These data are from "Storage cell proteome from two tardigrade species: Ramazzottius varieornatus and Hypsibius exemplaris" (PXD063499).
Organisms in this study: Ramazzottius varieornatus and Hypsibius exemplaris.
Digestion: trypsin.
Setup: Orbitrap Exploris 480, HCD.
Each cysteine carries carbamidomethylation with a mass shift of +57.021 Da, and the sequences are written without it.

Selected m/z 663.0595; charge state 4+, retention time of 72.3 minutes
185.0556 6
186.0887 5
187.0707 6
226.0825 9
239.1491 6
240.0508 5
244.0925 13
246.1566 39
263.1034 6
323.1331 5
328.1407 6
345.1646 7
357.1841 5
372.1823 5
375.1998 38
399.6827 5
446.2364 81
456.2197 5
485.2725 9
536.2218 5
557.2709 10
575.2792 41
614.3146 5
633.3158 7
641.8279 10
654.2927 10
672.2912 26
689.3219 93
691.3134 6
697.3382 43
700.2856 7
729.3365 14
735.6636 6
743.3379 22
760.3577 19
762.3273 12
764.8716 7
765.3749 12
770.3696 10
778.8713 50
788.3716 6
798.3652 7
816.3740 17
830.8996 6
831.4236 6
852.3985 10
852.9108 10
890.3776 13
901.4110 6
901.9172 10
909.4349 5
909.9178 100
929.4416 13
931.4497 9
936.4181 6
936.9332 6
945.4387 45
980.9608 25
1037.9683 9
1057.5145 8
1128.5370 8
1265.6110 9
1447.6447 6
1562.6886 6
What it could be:
#1 KQDLEDSLQAHQYFDAANEAEAR [99%]
Monoisotopic mass: 2648.2103 Da
Bonds covered: 17 of 22
From protein: SH3 domain-containing protein (RvY_12154-1, A0A1D1VKI9)
Protein's organism: Ramazzottius varieornatus
Observed mass: 2648.209 Da
Matched peaks: y2 (246.1566), y3 (375.1998), y4 (446.2364), y5 (575.2792), y6 (689.3219), y6^2 (345.1646), y7 (760.3577), y21^3 (798.3652), b4 (485.2725), b5 (614.3146), b6 (729.3365), b7 (816.3740), b9 (1057.5145), b11 (1265.6110), b11^2 (633.3158), b12^2 (697.3382), b13^2 (778.8713), b14^2 (852.3985), b15^2 (909.9178), b16^2 (945.4387), b17^2 (980.9608), b18^2 (1037.9683), y3-H2O (357.1841), y5-H2O (557.2709), y6-NH3 (672.2912), y7-NH3 (743.3379), b2-H2O (239.1491), b7-H2O^2 (399.6827), b15-NH3^2 (901.4110), b16-NH3^2 (936.9332), int(AN) (186.0887), int(DA) (187.0707), int(QD) (244.0925), int(FD) (263.1034), b15-NH3^2 iso1 (901.9172)